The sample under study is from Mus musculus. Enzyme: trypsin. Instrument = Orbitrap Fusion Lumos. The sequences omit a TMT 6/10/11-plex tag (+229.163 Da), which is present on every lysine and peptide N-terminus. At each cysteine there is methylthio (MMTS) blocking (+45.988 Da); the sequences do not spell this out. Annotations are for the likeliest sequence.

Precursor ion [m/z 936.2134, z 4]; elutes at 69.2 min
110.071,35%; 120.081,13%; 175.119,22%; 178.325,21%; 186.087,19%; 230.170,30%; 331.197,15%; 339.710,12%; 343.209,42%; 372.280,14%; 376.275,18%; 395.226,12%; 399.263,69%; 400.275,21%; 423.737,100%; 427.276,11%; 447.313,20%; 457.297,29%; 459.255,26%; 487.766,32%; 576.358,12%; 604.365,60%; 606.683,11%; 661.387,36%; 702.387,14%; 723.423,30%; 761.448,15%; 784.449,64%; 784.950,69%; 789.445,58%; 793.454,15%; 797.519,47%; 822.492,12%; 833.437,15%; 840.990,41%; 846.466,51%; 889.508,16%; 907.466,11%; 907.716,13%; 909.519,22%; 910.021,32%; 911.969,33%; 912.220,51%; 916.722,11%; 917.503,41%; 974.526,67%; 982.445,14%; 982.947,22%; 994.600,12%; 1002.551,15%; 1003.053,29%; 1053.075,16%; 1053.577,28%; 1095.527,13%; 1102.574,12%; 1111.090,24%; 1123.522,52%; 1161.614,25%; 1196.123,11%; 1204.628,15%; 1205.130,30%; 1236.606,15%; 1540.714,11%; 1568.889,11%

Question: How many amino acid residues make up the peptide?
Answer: 31 residues.

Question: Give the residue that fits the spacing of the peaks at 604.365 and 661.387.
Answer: Measured gap 57.022 versus residue mass 57.021: a match to glycine (G).

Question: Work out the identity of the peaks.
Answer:
* 110.071 = imm(H)
* 120.081 = imm(F)
* 175.119 = y1
* 186.087 = int GQ
* 230.170 = whole tag
* 343.209 = y3
* 372.280 = a2
* 399.263 = y5++
* 400.275 = b2
* 457.297 = b3
* 604.365 = b4
* 661.387 = b5
* 761.448 = a6
* 784.449 = y12-H3PO4++
* 784.950 = y12-H3PO4++ isotope
* 789.445 = b6
* 797.519 = y5
* 833.437 = y12++
* 840.990 = y13-H3PO4++
* 846.466 = b7
* 889.508 = a8
* 909.519 = y14-H3PO4++
* 910.021 = y14-H3PO4++ isotope
* 917.503 = b8
* 974.526 = b9
* 982.445 = b18++
* 982.947 = b18++ isotope
* 994.600 = y7-H3PO4
* 1002.551 = y16-H3PO4++
* 1003.053 = y16-H3PO4++ isotope
* 1053.075 = y17-H3PO4++
* 1053.577 = y17-H3PO4++ isotope
* 1095.527 = a10
* 1123.522 = b10
* 1204.628 = y20-H3PO4++
* 1205.130 = y20-H3PO4++ isotope
* 1236.606 = b11

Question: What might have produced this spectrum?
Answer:
1. GIGFGQGAGCLSTDTGEHLGLQFQQS[Phospho]PKPAR (99%)

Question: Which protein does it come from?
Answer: Cysteine and glycine-rich protein 3 (Csrp3, P50462), residues 70 to 100.

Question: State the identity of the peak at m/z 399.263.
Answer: Identity of m/z 399.263: y5++ - the last 5 residues (PKPAR), charge 2+.

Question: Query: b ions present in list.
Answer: b2, b3, b4, b5, b6, b7, b8, b9, b10, b11 and b18.

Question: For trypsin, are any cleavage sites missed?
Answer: Zero missed sites.